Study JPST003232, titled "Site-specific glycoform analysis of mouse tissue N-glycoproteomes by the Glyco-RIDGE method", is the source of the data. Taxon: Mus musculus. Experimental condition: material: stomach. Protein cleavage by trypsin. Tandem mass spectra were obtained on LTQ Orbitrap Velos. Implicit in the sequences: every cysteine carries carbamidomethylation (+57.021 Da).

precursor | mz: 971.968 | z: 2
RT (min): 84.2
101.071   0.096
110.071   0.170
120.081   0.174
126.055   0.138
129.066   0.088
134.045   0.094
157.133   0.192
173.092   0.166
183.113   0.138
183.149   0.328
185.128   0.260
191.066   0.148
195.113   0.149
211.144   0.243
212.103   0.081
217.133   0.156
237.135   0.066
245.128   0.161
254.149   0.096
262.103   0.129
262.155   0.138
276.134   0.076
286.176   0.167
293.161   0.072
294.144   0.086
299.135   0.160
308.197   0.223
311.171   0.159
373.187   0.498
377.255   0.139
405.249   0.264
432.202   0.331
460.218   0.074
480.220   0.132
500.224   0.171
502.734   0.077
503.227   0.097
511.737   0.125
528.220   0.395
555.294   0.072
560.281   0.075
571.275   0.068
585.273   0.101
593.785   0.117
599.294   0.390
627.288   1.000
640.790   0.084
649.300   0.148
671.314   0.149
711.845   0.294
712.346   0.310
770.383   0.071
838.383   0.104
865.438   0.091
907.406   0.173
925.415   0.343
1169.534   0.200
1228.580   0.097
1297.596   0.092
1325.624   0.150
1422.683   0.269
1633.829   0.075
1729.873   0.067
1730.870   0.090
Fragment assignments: 134.045 is y_1 +D | 191.066 is y_2 +G | 262.103 is y_3 +A | 528.220 is b_5 | 627.288 is b_6 +V | 838.383 is b_8 +PN | 925.415 is b_9 +S | 511.737 is b_10(2+) +P | 1169.534 is b_11 +F | 585.273 is b_11(2+) | 1297.596 is b_12 +Q | 649.300 is b_12(2+) | 907.406 is b_9-H2O | 502.734 is b_10-H2O(2+) | 503.227 is b_10-NH3(2+) | 640.790 is b_12-NH3(2+) | 500.224 is a_5 | 599.294 is a_6 | 286.176 is TAL internal | 299.135 is PNS internal | 311.171 is VPN internal | 373.187 is PFQ internal | 460.218 is SPFQ internal | 671.314 is PNSPFQ internal | 101.071 is imm Q | 110.071 is imm H | 120.081 is imm F
Peptide: FGGEHVPNSPFQVTALAGD (confidence 99%)
Mods: none; Calculated mass: 1941.9221 Da; Share of listed intensity explained: 50%; Bonds covered: 10 of 18; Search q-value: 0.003; Species: Mus musculus